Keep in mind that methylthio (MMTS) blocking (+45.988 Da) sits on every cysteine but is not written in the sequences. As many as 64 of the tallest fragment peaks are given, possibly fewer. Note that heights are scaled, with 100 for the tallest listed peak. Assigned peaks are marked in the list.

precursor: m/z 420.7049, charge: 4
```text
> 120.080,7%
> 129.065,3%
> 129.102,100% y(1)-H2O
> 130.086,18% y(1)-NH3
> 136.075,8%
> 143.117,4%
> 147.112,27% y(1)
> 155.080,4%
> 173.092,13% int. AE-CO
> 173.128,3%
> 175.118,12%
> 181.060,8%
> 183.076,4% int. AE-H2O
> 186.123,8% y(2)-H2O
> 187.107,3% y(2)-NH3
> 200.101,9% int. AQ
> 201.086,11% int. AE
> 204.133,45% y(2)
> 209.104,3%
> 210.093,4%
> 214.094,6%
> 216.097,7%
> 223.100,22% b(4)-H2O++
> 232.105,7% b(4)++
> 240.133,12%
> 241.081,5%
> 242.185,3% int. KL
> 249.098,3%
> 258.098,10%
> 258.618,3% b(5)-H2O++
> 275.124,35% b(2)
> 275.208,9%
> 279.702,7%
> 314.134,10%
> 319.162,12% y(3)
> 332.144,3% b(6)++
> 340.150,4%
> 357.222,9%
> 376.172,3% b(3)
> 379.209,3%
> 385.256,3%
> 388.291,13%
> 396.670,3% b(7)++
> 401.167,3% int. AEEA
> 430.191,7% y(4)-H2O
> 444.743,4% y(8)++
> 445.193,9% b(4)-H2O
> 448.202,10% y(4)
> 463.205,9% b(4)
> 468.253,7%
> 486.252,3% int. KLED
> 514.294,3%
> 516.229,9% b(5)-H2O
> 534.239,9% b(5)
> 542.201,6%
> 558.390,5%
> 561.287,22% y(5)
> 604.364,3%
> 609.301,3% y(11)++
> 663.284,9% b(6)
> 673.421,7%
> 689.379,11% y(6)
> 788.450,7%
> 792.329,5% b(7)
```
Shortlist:
1. HHTSAEEAQKLEDGK (near certain)
Modified residues: none | Calculated mass: 1678.7911 Da | Cleavages seen: 12 of 14 | Source protein: Pre-mRNA-splicing factor ATP-dependent RNA helicase PRP43 (PRP43, P53131) | Residues: 56-70 | Observed mass: 1678.790 Da | Residues the ladder does not order: A8-Q9

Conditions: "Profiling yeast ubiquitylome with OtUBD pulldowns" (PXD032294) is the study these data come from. Organism: Saccharomyces cerevisiae. Experimental condition: material: whole cell lysate, affinity pulldown eluate; medium: YPD; time: mid-exponential phase. Protein digestion was performed with trypsin. Spectra were acquired on Q Exactive.